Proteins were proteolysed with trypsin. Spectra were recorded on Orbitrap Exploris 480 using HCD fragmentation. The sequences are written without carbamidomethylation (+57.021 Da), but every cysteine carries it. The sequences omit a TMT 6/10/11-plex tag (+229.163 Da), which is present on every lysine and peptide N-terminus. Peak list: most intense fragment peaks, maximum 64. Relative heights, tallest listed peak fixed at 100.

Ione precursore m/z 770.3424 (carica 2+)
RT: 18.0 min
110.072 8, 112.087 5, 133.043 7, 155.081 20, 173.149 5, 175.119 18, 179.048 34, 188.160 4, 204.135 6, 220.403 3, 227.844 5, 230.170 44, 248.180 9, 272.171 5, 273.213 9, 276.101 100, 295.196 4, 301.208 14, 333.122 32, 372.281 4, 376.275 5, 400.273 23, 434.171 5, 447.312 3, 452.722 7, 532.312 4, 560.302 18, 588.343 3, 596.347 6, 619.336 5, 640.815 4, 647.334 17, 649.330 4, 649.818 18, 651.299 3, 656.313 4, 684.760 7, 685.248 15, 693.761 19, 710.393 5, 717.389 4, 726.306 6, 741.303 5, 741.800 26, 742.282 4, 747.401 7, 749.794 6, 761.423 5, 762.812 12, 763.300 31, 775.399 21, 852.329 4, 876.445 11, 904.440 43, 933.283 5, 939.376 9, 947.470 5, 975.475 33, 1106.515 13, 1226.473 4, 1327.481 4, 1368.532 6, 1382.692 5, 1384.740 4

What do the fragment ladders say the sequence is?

The 2+ precursor ion, m/z 770.3424, has neutral mass 1538.670 Da.

The y ladder begins at 19.018 (water plus a proton) and is read from the C-terminus:
y1 179.048: +160.030 = C(+57.02)
y2 276.101: +97.053 = P
y3 333.122: +57.021 = G
y4 434.171: +101.049 = T
Remainder from the last y ion to MH+: 1105.51 = a gap, not read here

b series (read from the N-terminus; start 1.007, a proton):
b1 301.208: +300.201 = A with the terminal +229.16
b2 400.273: +99.065 = V
b3 560.302: +160.029 = C(+57.02)
b4 647.334: +87.032 = S
b5 775.399: +128.065 = Q
b6 904.440: +129.041 = E
b7 975.475: +71.035 = A
b8 1106.515: +131.040 = M

Answer: the peptide is AVCSQEAMTGPC, with calculated mass 1538.673 Da.

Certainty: very strong
Interpreted peaks:
- 133.043: C(cam) immonium
- 155.081: int(GP)
- 179.048: y(1)+
- 230.170: intact tag
- 273.213: a(1)+
- 276.101: y(2)+
- 301.208: b(1)+
- 333.122: y(3)+
- 372.281: a(2)+
- 400.273: b(2)+
- 434.171: y(4)+
- 532.312: a(3)+
- 560.302: b(3)+
- 647.334: b(4)+
- 747.401: a(5)+
- 775.399: b(5)+
- 876.445: a(6)+
- 904.440: b(6)+
- 975.475: b(7)+
- 1106.515: b(8)+